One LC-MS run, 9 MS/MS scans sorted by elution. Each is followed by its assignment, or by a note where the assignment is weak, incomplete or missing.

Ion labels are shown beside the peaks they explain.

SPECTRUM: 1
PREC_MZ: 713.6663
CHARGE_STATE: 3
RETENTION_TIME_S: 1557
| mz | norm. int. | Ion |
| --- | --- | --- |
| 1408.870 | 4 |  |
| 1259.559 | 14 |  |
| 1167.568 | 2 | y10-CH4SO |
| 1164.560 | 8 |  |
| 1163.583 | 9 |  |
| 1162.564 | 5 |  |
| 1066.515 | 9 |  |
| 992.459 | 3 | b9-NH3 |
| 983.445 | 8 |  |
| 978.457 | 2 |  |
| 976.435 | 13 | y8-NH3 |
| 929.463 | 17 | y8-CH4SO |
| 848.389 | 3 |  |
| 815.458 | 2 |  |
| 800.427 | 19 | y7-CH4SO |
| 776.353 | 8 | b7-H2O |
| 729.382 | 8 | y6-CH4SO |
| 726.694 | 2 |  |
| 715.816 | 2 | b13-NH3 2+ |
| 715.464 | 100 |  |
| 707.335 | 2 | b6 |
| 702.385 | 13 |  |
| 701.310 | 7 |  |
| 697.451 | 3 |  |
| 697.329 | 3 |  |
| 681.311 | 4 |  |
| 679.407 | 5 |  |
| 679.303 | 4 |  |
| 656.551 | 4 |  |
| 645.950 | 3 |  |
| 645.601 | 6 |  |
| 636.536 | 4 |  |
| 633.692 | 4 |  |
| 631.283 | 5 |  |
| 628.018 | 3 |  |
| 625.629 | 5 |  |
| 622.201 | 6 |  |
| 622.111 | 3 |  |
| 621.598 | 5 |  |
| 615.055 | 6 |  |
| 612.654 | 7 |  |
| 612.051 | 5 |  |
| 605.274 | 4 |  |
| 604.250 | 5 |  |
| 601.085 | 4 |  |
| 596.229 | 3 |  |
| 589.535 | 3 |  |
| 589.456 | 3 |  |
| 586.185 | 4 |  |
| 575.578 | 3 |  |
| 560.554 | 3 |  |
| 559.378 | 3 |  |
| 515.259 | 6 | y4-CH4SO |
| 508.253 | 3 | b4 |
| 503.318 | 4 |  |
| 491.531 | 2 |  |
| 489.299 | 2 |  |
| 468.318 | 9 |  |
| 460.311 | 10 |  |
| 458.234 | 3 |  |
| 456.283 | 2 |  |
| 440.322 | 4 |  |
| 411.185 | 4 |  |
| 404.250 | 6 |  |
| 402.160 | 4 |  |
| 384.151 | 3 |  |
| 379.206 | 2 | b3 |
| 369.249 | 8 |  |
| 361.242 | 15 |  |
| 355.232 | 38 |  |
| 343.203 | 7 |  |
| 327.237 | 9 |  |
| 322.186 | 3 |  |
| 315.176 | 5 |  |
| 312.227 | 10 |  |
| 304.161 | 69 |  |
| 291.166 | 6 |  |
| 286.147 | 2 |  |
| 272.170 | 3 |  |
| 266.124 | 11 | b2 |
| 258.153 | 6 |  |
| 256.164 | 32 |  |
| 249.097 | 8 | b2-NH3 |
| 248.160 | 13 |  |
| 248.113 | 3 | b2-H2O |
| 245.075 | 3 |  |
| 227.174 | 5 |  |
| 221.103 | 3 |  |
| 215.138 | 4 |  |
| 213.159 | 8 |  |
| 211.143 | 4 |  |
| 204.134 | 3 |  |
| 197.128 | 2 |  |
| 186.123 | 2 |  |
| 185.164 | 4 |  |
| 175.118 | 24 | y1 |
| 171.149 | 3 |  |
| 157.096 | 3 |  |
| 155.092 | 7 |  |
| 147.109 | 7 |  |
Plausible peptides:
- HQLEAQSNTHEATIQEM(+15.99)R, 90%

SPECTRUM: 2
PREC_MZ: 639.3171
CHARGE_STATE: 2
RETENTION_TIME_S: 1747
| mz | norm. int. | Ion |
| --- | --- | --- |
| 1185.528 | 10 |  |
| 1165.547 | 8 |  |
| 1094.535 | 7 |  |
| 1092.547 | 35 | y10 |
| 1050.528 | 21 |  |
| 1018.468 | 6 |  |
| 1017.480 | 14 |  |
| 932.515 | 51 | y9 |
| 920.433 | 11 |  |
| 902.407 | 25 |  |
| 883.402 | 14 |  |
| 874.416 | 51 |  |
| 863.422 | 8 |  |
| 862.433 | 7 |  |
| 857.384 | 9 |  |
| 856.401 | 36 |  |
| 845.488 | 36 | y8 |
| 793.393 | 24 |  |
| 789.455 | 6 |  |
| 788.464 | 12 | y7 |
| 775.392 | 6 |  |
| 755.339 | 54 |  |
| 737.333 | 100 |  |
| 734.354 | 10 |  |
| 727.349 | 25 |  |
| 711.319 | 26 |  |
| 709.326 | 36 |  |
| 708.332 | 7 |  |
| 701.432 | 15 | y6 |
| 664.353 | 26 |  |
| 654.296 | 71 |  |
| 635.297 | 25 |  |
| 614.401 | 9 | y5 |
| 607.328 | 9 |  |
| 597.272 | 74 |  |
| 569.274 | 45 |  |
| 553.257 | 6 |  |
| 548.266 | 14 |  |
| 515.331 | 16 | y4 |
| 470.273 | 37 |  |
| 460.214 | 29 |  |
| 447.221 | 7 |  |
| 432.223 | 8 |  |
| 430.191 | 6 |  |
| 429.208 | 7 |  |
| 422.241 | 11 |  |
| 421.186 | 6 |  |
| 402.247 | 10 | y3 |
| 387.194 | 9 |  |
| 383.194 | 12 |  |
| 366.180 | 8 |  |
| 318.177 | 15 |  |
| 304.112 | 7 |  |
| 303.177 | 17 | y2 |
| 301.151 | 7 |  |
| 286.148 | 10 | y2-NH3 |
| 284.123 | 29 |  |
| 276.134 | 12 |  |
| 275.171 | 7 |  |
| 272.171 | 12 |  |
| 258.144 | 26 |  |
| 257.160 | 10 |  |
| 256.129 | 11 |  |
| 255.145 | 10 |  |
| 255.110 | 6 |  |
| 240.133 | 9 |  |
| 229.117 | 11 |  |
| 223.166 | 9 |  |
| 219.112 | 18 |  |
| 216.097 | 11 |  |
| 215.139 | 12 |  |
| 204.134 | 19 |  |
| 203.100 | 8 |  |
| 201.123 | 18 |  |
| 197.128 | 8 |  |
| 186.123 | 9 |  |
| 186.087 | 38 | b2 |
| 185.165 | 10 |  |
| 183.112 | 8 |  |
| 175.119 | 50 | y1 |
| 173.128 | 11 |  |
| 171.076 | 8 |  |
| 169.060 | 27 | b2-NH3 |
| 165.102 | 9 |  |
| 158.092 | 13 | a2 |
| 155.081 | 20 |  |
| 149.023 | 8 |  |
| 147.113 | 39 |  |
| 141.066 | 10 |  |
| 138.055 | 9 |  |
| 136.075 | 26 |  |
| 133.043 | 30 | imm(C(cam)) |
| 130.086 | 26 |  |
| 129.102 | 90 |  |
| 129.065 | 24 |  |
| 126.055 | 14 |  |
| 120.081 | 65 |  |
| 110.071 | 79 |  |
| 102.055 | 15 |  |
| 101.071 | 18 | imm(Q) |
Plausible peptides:
- GQC(+57.02)SGSSVLVQR, 99%
Source protein: Family C2 unassigned peptidase (C02 family) (A0A3Q0KBN6)
Likely also present: RDSTHGTFPGEVSTENGK (3+, m/z 640.30): y1 147.113, y2 204.134, y3 318.177, y4 447.221, b4 460.214, y5 548.266, b5 597.272, y6 635.297, b6 654.296, b7 755.339, b8 902.407, y9 920.433, y10 1017.480, b11 1185.528

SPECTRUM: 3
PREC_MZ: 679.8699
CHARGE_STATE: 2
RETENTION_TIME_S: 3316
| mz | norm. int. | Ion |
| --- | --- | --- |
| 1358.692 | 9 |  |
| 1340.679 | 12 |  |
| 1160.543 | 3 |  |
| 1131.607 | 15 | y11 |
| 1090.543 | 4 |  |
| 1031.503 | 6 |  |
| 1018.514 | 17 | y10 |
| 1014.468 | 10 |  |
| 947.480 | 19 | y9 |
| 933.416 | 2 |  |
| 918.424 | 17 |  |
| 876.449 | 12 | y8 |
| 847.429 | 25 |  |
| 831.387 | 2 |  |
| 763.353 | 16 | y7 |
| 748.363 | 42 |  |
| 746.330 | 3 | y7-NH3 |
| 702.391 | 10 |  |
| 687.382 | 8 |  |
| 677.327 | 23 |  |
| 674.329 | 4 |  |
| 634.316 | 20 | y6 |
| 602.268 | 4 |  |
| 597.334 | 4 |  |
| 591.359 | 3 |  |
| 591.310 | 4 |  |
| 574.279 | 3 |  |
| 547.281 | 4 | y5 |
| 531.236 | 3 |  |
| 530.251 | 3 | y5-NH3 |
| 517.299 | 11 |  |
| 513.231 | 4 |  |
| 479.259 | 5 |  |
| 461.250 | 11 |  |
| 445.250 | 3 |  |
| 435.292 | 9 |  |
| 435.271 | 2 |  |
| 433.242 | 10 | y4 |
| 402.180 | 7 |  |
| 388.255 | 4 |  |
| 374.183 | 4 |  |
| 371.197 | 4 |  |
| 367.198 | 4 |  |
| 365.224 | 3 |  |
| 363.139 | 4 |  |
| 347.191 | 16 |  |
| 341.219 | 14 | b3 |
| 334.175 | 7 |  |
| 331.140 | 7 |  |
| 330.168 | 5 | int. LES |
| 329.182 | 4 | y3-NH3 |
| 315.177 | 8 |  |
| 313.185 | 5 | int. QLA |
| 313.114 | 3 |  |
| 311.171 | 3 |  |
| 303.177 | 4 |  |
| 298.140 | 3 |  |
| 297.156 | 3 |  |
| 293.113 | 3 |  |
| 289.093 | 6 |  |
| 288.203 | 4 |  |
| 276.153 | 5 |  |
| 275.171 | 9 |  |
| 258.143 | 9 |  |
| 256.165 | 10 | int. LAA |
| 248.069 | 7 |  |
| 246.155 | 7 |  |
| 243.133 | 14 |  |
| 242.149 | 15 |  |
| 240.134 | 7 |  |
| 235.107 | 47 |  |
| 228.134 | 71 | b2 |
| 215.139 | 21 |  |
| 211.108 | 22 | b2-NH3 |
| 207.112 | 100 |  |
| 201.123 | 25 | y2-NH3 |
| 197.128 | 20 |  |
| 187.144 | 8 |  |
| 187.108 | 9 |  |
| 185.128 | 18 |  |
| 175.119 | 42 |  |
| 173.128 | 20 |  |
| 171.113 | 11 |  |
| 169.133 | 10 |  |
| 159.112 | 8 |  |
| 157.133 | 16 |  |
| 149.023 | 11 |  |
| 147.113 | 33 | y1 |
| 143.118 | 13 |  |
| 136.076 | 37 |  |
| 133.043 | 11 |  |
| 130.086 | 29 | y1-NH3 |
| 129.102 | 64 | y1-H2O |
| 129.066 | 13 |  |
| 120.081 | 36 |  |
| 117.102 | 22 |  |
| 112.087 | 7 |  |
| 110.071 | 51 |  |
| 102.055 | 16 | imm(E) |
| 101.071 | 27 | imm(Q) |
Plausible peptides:
- VQLAALESNSQAK, 98%

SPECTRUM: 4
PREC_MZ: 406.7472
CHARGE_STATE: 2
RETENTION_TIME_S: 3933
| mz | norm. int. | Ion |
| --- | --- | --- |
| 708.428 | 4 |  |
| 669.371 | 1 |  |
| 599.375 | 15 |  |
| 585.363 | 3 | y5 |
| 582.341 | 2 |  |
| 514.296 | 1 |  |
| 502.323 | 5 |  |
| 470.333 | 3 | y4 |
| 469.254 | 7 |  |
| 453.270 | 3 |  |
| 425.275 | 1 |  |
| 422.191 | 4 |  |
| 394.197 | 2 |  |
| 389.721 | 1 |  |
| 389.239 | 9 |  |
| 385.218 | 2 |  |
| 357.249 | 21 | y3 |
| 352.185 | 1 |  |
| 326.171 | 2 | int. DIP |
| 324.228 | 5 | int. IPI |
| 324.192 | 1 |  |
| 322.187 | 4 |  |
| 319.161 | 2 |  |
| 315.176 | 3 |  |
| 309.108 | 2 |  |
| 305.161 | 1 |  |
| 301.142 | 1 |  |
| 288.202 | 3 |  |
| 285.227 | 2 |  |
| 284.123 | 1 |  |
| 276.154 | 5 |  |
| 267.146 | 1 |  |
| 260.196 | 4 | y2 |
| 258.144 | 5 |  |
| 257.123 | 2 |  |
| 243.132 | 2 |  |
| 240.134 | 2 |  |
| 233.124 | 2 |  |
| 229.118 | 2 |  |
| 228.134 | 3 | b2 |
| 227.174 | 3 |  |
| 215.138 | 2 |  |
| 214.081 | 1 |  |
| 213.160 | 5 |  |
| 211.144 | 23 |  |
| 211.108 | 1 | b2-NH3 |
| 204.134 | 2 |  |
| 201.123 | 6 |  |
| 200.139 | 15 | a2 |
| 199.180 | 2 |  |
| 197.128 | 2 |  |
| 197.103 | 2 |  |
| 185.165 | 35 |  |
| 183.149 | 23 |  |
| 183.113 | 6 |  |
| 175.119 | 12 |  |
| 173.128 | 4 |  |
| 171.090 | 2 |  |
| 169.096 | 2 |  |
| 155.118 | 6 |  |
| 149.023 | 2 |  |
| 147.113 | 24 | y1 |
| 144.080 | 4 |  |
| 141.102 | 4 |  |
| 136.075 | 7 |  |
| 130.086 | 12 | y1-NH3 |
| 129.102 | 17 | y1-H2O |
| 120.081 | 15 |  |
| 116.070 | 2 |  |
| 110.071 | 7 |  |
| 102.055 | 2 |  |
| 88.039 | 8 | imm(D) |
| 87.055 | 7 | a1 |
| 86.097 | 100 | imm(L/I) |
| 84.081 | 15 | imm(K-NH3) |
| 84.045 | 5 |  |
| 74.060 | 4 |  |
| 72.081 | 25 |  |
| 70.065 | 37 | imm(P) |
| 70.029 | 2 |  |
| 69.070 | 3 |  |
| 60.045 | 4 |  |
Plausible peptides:
- NLDIPIK, 98%
Source protein: Signal peptide peptidase (A0A5K4FCU6)

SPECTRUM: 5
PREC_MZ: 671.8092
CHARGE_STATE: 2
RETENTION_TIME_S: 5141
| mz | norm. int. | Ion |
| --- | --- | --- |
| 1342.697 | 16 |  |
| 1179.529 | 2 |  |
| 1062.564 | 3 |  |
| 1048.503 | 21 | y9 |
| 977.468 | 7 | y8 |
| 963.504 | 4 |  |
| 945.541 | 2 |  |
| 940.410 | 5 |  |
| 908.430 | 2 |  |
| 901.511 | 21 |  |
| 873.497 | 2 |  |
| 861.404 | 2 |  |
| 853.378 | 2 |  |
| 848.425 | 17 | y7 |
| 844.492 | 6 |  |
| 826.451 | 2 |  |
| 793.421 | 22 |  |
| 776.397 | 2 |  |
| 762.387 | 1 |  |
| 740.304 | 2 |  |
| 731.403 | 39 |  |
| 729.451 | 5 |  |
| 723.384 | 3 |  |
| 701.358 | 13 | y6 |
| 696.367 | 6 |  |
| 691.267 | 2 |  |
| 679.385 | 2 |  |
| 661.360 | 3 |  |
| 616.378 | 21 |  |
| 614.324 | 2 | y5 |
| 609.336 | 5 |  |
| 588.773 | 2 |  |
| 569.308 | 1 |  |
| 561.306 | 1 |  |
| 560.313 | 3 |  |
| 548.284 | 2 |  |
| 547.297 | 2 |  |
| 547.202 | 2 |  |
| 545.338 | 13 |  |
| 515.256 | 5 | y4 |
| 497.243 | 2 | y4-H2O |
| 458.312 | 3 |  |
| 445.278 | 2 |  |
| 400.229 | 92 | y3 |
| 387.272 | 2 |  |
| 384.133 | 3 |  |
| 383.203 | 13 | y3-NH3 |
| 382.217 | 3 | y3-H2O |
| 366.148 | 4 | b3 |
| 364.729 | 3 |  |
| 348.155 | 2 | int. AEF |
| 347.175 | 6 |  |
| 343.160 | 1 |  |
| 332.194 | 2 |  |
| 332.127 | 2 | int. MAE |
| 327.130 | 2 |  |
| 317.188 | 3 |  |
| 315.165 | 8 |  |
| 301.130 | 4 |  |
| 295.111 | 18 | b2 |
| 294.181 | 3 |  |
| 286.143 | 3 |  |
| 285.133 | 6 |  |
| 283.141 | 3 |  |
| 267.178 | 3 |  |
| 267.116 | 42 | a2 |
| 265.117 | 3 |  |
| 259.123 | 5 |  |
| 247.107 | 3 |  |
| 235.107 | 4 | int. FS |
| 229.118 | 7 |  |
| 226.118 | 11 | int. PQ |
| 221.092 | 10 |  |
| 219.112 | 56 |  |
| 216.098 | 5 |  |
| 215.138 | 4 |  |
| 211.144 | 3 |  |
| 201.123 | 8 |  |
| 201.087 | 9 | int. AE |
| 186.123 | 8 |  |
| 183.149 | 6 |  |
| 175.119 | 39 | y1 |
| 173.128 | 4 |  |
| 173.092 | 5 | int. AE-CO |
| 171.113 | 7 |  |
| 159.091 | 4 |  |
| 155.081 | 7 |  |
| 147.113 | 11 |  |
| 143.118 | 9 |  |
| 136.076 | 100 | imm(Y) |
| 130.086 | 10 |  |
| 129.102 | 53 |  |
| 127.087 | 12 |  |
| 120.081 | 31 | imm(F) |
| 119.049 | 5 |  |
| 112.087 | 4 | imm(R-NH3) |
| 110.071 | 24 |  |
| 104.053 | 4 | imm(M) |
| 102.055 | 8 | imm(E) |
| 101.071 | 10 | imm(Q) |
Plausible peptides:
- YMAEFSVDPQR, 99%
Source protein: 14-3-3 epsilon (Q9U491)

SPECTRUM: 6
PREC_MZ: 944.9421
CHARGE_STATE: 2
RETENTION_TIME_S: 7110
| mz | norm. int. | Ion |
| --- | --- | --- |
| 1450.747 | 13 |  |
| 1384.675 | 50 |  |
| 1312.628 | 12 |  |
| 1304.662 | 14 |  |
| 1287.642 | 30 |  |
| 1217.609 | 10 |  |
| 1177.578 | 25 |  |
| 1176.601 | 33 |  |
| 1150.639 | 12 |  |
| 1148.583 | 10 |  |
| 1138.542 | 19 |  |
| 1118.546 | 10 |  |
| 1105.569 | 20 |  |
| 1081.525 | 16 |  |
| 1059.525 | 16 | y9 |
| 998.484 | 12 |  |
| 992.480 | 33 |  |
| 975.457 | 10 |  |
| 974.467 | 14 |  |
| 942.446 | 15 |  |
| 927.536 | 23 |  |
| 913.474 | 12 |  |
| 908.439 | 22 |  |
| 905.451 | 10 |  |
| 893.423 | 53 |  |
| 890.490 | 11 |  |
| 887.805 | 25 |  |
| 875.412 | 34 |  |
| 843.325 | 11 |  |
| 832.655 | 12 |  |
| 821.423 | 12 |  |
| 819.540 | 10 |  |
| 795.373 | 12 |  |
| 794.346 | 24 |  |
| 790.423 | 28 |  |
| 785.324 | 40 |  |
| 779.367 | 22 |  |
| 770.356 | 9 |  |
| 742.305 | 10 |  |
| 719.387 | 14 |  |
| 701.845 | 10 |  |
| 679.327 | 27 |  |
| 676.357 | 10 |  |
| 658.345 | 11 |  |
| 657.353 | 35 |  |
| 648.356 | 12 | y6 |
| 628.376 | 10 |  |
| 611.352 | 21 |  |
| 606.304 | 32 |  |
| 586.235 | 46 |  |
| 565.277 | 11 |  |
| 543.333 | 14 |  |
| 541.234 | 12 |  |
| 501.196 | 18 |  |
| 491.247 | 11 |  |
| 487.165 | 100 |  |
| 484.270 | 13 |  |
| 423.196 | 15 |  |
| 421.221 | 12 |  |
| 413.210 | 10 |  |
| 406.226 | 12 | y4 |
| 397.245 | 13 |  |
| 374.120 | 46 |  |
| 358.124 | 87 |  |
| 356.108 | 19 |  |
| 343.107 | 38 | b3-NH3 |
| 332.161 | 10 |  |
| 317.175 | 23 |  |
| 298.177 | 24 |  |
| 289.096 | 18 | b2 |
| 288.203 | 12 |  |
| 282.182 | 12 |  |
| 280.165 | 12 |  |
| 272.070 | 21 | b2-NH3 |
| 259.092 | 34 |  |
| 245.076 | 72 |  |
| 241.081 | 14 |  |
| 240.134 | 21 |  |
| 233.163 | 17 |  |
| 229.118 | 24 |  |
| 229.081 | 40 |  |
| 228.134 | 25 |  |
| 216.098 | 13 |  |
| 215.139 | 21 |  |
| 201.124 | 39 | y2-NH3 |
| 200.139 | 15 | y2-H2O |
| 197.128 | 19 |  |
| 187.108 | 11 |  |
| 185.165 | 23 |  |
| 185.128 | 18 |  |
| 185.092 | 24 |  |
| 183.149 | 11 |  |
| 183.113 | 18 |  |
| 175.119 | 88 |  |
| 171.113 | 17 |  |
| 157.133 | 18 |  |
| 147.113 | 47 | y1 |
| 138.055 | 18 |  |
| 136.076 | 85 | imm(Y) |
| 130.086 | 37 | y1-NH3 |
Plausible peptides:
- QC(+57.02)AIDNGAYTFLETSAK, 90%
Source protein: Ras-related protein Rab-4A (c6680_g1_i1, A0A146MI69)

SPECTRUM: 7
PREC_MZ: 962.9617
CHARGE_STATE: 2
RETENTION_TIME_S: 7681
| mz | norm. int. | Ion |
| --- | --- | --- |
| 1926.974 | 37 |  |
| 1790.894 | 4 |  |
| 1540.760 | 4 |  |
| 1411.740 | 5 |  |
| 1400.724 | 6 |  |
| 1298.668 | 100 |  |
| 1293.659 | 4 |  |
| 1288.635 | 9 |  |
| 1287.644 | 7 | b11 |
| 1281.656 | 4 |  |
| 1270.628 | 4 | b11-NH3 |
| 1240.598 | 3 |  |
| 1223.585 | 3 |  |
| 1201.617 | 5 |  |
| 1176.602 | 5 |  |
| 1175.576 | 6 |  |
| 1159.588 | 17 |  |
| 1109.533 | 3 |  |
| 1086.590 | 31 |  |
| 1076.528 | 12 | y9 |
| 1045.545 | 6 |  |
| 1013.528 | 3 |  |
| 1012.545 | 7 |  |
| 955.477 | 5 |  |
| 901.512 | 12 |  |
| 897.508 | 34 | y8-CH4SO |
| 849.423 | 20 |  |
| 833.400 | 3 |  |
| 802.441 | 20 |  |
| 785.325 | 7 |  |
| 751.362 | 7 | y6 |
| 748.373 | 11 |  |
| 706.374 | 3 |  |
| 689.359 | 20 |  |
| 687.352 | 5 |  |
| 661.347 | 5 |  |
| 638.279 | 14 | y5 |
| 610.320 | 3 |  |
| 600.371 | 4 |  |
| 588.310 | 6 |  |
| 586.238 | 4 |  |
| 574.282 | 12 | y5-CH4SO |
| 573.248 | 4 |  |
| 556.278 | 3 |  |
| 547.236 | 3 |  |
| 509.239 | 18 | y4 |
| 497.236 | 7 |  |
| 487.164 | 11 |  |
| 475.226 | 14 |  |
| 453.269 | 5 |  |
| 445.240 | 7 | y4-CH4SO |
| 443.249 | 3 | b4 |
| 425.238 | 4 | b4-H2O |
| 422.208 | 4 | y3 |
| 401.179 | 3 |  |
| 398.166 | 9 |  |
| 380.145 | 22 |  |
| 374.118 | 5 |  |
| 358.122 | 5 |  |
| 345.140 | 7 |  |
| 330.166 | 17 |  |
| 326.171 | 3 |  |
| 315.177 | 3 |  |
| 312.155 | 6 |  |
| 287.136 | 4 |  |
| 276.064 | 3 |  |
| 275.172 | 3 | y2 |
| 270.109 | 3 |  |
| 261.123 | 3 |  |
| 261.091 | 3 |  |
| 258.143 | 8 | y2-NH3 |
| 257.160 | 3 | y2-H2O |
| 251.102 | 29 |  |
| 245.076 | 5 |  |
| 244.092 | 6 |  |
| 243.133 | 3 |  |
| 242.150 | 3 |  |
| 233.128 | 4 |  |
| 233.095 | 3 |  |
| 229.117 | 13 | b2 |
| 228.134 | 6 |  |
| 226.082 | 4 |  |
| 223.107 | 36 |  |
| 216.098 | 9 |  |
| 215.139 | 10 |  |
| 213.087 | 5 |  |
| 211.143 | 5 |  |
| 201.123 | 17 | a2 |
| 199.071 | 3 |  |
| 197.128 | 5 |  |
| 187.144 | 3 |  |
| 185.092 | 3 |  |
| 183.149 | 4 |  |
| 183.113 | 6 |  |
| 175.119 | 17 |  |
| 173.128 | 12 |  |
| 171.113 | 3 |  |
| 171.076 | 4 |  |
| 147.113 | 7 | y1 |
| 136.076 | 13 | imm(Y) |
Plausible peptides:
- LDITNEYDPLIESM(+15.99)QK, 80%
- LDTINEYDPLIESM(+15.99)QK, 5%
The order of two neighbouring residues is in doubt.

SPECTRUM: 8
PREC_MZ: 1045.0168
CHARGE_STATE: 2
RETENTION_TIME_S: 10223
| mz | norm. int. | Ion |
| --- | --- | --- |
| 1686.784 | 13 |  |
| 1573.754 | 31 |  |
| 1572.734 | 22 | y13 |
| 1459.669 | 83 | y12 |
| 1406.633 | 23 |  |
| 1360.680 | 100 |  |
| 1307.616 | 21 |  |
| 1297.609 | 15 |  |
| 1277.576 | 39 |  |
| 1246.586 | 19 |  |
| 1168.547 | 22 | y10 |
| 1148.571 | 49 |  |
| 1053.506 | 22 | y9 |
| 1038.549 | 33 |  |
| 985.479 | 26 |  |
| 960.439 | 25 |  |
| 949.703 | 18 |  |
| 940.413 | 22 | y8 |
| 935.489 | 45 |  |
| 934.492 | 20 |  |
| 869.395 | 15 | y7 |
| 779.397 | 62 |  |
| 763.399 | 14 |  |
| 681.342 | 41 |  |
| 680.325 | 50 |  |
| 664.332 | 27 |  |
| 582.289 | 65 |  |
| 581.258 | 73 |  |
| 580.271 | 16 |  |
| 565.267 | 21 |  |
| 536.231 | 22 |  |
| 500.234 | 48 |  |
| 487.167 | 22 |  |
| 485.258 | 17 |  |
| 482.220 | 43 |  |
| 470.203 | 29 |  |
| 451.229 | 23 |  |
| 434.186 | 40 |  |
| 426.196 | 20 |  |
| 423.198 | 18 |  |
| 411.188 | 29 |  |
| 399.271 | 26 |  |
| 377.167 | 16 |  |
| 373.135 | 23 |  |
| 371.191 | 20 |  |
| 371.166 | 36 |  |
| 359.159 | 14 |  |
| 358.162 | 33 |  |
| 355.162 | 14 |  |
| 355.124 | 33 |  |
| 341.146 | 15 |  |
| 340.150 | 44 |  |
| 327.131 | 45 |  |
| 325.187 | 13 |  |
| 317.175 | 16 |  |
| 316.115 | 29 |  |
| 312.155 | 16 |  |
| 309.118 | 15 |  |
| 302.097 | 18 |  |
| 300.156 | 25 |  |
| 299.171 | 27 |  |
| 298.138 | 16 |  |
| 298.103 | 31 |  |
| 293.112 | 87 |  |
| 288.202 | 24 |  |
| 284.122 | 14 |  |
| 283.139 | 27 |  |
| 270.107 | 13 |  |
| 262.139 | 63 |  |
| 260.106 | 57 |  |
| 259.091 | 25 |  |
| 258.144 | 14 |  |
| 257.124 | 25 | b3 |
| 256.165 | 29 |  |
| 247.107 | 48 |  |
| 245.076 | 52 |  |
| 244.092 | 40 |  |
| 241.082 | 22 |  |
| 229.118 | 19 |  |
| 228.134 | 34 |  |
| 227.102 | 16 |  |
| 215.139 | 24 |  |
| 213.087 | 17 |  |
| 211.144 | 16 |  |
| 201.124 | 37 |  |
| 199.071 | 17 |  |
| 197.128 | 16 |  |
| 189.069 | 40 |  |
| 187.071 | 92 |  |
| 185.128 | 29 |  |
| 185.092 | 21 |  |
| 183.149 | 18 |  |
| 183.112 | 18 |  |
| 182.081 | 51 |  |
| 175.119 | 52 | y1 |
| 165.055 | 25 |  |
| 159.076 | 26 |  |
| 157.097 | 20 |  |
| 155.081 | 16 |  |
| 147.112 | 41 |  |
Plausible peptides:
- GQAFIIYQDIAC(+57.02)ATQAYR, 90%
Source protein: Putative small nuclear ribonucleoprotein U1a,U2b (G4VK64)

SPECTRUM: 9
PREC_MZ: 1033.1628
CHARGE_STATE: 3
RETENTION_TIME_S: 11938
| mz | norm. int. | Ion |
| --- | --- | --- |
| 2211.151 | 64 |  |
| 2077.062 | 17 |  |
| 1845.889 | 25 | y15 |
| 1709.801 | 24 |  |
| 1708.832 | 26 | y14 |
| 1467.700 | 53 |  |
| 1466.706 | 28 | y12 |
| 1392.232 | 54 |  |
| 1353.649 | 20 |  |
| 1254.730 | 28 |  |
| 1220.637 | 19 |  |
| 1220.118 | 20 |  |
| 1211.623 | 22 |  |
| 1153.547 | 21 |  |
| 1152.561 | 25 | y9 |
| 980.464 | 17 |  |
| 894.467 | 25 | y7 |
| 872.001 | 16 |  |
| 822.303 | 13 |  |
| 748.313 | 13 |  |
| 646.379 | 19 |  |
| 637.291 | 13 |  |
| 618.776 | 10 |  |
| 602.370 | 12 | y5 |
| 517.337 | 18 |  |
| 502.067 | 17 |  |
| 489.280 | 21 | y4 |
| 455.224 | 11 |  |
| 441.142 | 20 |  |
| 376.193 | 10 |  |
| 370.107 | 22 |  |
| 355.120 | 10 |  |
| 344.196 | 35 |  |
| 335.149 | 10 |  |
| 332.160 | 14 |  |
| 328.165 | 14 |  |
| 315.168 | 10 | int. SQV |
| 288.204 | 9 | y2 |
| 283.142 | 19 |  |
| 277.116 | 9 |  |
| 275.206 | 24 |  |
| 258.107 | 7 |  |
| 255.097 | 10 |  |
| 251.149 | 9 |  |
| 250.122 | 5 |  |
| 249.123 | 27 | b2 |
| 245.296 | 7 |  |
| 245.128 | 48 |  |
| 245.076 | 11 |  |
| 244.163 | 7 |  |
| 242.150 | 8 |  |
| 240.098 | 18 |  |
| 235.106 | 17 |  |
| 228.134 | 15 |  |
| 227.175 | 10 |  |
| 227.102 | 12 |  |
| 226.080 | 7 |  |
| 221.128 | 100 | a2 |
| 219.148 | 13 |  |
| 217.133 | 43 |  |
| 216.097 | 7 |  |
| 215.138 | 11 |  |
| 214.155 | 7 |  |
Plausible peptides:
- TFEQDFSGNIIHLESQVEEEYISNLR, 90%
Source protein: DNAj homolog subfamily B member, putative (A0A3Q0KM45)

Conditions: Organism of origin: Schistosoma mansoni. The digesting enzyme was trypsin.